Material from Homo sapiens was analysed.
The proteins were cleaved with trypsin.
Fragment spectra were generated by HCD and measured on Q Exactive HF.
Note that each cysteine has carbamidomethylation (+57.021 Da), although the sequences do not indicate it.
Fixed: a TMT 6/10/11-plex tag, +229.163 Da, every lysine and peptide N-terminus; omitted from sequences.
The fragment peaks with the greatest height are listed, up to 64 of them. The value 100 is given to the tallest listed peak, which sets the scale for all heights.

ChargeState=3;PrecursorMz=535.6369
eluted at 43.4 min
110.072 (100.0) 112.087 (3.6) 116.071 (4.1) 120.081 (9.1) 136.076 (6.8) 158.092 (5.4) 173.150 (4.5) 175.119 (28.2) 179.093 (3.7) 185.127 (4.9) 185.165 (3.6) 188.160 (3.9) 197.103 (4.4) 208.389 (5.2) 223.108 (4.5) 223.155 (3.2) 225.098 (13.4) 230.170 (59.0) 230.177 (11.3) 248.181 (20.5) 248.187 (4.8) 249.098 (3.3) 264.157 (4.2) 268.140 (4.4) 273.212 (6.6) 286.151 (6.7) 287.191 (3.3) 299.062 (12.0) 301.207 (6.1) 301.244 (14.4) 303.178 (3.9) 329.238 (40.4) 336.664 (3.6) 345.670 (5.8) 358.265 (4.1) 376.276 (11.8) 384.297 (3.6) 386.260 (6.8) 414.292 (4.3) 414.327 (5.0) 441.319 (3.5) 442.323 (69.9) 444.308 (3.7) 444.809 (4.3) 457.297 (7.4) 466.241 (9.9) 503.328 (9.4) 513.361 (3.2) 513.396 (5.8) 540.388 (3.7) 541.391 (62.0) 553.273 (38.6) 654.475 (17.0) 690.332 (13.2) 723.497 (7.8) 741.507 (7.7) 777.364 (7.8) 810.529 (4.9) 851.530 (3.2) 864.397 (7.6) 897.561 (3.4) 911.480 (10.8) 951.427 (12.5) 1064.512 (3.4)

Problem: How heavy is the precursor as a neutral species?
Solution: 1603.889 Da [(m/z − 1.00728) × 3].

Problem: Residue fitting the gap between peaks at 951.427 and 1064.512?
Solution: The two peaks differ by 113.085; this matches leucine or isoleucine (L/I), residue mass 113.084.

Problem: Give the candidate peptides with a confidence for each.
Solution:
* VIVLSSSHSYQR - 0.99

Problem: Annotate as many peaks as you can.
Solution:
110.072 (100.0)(immonium H) 112.087 (3.6)(immonium R-NH3) 116.071 (4.1)(?) 120.081 (9.1)(?) 136.076 (6.8)(immonium Y) 158.092 (5.4)(y1-NH3) 173.150 (4.5)(?) 175.119 (28.2)(y1) 179.093 (3.7)(?) 185.127 (4.9)(?) 185.165 (3.6)(?) 188.160 (3.9)(?) 197.103 (4.4)(int. SH-CO) 208.389 (5.2)(?) 223.108 (4.5)(?) 223.155 (3.2)(?) 225.098 (13.4)(int. SH) 230.170 (59.0)(whole tag) 230.177 (11.3)(?) 248.181 (20.5)(?) 248.187 (4.8)(?) 249.098 (3.3)(?) 264.157 (4.2)(?) 268.140 (4.4)(?) 273.212 (6.6)(?) 286.151 (6.7)(y2-NH3) 287.191 (3.3)(?) 299.062 (12.0)(?) 301.207 (6.1)(?) 301.244 (14.4)(a1) 303.178 (3.9)(y2) 329.238 (40.4)(b1) 336.664 (3.6)(y5-H2O++) 345.670 (5.8)(y5++) 358.265 (4.1)(?) 376.276 (11.8)(?) 384.297 (3.6)(?) 386.260 (6.8)(?) 414.292 (4.3)(?) 414.327 (5.0)(a2) 441.319 (3.5)(?) 442.323 (69.9)(b2) 444.308 (3.7)(?) 444.809 (4.3)(?) 457.297 (7.4)(?) 466.241 (9.9)(y3) 503.328 (9.4)(?) 513.361 (3.2)(?) 513.396 (5.8)(a3) 540.388 (3.7)(?) 541.391 (62.0)(b3) 553.273 (38.6)(y4) 654.475 (17.0)(b4) 690.332 (13.2)(y5) 723.497 (7.8)(b5-H2O) 741.507 (7.7)(b5) 777.364 (7.8)(y6) 810.529 (4.9)(b6-H2O) 851.530 (3.2)(?) 864.397 (7.6)(y7) 897.561 (3.4)(b7-H2O) 911.480 (10.8)(?) 951.427 (12.5)(y8) 1064.512 (3.4)(y9)

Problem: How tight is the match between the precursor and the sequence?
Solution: From the calculated m/z, 535.6368, an error of +0.2 ppm follows.

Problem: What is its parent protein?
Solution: Proteasome assembly chaperone 2 (PSMG2, Q969U7), residues 118 to 129.

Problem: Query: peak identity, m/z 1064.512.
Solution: m/z 1064.512: y9, the last 9 residues (LSSSHSYQR), charge 1+.

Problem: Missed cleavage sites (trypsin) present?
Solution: No, none.